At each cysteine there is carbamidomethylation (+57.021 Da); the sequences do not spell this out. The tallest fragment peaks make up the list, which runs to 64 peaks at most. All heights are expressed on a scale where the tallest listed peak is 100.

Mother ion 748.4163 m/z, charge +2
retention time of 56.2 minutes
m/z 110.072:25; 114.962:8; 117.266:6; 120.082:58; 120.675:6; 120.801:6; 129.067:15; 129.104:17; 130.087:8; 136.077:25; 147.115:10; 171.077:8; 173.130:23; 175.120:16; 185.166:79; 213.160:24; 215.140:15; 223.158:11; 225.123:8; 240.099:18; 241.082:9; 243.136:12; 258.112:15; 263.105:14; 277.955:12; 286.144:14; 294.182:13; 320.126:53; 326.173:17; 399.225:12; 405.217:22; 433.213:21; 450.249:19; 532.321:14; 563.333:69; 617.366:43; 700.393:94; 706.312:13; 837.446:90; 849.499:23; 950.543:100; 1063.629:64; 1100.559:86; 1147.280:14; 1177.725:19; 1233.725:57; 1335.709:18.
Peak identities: 175.12 y1 +R | 450.25 y3 +FQ | 563.33 y4 +L | 700.39 y5 +H | 837.45 y6 +H | 950.54 y7 +L | 1063.63 y8 +I | 532.32 y8^2+ | 1233.73 y10 +GL | 617.37 y10^2+ | 263.11 b2 +FD | 320.13 b3 +G | 433.21 b4 +L | 405.22 a4 | 286.14 int(DGL) | 399.23 int(DGLI) | 110.07 Imm-H | 120.08 Imm-F
Candidate sequences:
* FDGLILHHLFQR (0.99)
Chemical formula: C71H106N20O16 | Monoisotopic mass: 1494.8096 Da | Mass error: +5.7 ppm | Intensity explained: 59% | Backbone bonds with an ion: 9 of 11 | From protein: Gamma-parvin (PARVG, Q9HBI0) | Species: Homo sapiens | Precursor neutral mass: 1494.818 Da | Stretches of unproven order: F1-D2, F10-Q11

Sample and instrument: The specimen is from Homo sapiens. Frag. method: HCD.